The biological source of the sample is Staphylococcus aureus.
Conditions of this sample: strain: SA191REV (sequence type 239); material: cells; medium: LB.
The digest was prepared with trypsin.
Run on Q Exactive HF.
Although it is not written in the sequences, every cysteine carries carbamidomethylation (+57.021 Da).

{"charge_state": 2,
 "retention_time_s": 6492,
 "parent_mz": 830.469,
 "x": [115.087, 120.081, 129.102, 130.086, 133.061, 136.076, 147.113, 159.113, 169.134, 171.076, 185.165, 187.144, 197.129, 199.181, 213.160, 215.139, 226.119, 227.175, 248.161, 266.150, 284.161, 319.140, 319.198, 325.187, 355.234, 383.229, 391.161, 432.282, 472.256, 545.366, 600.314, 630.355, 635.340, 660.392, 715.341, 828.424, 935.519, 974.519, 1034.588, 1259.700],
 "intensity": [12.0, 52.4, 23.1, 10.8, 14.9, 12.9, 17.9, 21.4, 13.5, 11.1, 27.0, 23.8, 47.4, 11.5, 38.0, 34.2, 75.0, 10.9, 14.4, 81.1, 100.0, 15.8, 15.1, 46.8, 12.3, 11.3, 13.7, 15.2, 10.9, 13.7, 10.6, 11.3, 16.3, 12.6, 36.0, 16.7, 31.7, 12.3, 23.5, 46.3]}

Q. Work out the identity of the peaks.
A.
147.113  y1
248.161  y2
319.198  y3
432.282  y4
545.366  y5
660.392  y6
935.519  y8
1034.588  y9
1259.700  y11
630.355  y11++
215.139  b2
129.102  y1-H2O
130.086  y1-NH3
197.129  b2-H2O
284.161  b3-H2O
383.229  b4-H2O
187.144  a2
199.181  int. IL-CO
226.119  int. PQ
227.175  int. IL
325.187  int. VPQ
391.161  int. FQD
472.256  int. PQVF
600.314  int. PQVFQ
715.341  int. PQVFQD
120.081  immonium F

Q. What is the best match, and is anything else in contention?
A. {"ITSVPQVFQDILATK": "high"}

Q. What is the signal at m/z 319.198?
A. The peak at m/z 319.198 belongs to y3, i.e. the last 3 residues (ATK), charge 1+.